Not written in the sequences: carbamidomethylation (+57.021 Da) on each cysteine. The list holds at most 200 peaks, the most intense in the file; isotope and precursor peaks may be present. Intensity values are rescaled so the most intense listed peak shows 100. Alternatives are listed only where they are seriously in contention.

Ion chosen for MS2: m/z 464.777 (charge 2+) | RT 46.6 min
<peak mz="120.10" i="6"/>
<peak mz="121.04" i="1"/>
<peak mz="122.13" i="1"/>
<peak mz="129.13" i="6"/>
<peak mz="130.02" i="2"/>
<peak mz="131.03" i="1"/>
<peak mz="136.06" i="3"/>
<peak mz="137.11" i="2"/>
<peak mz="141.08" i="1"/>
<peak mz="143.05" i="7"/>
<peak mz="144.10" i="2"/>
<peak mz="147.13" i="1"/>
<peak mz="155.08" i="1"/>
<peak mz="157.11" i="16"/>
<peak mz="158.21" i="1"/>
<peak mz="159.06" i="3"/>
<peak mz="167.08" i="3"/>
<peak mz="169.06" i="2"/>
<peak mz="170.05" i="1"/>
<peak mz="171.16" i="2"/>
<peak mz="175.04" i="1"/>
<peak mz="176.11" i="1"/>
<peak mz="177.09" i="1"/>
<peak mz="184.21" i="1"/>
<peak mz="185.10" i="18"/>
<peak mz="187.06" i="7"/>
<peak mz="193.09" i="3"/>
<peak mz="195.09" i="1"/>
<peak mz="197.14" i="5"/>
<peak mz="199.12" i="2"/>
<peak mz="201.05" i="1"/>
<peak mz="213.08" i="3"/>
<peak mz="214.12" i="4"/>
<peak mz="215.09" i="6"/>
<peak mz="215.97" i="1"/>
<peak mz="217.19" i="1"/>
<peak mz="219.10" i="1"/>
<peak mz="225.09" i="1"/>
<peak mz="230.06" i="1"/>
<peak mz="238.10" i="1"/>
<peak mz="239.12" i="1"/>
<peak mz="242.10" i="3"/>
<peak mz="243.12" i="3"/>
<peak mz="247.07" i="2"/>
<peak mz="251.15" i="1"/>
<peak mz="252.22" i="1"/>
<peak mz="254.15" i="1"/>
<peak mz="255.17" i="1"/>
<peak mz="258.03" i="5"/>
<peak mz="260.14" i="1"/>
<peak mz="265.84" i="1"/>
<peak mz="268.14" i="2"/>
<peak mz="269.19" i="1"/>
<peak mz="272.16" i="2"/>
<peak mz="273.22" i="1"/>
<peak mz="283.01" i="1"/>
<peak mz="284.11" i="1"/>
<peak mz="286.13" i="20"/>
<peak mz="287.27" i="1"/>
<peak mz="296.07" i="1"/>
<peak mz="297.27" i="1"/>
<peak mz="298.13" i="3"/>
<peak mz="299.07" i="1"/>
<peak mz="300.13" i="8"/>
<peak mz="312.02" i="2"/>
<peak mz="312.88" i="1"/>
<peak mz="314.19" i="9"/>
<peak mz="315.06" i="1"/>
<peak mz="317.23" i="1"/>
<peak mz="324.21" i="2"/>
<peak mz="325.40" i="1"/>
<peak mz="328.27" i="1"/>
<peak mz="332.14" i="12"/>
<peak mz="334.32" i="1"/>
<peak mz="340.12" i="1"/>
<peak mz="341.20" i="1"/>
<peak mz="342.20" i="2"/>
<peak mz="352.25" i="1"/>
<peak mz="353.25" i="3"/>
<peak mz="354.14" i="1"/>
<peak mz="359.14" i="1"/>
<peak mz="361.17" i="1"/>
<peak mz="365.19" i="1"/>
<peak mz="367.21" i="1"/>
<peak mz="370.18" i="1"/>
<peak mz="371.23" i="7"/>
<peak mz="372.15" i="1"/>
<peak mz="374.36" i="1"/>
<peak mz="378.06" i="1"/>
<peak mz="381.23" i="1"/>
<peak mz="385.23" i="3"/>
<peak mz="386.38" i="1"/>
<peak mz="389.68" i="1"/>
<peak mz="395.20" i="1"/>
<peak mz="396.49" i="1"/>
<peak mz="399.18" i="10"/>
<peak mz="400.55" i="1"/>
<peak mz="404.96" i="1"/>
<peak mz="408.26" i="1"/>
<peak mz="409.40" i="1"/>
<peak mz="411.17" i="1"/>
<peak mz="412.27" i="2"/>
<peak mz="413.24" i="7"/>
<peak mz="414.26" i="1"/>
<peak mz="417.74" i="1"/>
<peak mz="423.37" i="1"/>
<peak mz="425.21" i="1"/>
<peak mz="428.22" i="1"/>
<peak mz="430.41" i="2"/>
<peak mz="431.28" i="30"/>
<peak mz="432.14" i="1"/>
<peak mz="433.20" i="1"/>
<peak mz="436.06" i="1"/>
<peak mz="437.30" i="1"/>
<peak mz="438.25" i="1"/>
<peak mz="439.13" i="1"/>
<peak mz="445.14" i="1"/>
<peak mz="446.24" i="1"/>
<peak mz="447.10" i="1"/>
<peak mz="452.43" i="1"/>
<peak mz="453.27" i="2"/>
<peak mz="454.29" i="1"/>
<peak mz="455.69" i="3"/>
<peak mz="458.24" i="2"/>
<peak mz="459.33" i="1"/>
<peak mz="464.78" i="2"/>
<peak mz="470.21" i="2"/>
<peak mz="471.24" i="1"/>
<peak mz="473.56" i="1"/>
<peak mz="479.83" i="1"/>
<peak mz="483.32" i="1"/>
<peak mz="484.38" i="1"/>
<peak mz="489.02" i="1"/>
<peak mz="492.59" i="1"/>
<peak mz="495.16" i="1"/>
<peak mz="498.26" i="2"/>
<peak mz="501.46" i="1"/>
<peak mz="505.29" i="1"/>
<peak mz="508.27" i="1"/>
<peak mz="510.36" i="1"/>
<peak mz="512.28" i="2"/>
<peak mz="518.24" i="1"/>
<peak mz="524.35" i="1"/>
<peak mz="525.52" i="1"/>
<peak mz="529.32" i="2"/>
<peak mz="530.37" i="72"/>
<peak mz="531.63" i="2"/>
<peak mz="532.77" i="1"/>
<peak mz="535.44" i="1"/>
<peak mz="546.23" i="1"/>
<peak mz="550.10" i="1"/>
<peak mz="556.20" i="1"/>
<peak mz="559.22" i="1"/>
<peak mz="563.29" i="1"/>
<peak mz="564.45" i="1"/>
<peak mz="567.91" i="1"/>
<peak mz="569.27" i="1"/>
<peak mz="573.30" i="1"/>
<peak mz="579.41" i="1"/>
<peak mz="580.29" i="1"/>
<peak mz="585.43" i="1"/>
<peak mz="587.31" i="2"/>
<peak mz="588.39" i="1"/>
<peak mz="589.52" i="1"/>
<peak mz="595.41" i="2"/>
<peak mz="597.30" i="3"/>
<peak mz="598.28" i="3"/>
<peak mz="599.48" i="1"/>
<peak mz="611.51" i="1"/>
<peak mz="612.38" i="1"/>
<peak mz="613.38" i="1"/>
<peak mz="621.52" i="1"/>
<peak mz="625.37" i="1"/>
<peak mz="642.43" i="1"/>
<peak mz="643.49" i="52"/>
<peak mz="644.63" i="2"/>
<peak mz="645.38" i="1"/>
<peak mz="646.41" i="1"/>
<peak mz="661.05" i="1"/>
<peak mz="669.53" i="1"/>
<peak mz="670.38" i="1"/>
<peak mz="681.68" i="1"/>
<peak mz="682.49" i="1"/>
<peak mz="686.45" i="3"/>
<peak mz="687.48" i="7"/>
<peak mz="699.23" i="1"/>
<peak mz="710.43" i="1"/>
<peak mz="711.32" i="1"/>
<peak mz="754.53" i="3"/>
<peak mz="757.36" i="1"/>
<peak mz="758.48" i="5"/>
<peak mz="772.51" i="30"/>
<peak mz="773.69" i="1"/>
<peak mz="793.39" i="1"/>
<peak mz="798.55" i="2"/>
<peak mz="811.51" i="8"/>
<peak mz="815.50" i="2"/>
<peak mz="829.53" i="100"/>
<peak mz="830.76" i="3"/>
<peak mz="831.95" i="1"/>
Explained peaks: immonium F (120.10), a(2) (129.13), b(2) (157.11), y(1)-H2O (167.08), y(1) (185.10), b(3) (286.13), y(2)-H2O (314.19), y(2) (332.14), a(4) (371.23), b(4) (399.18), y(3)-H2O (413.24), y(3)-H2O iso1 (414.26), y(3) (431.28), y(3) iso1 (432.14), b(5) (498.26), y(4) (530.37), b(6) (597.30), y(5) (643.49), y(5) iso1 (644.63), y(6)-H2O (754.53), y(6) (772.51), y(6) iso1 (773.69), y(7)-H2O (811.51), y(7) (829.53)
Possible sequences:
1. VGEIVVFR[Label:13C(6)15N(4)] (prob. 99%)
Mods: a heavy SILAC label on R8
Formula: C37[13C]6H71N7[15N]4O11
Theoretical neutral mass: 927.5417 Da
Intensity explained: 61%
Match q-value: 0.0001
From protein: Signal peptidase complex catalytic subunit SEC11A (SEC11A, P67812)
Location: 79-86
Taxon: Homo sapiens
Residues the ladder does not order: none

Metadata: Sample from Homo sapiens. Conditions of this sample: strain: HEK293 Flp-In T-REx; material: whole cell lysate; medium: SILAC DMEM high glucose with 10% dialyzed FBS; time: 72 h after siRNA transfection; silac mix: TRABD siRNA versus non-targeting siRNA. Digest: trypsin. For these measurements the instrument was Orbitrap Ascend and fragmentation was done by HCD. Low-resolution MS/MS; allow 0.5 m/z on fragment masses.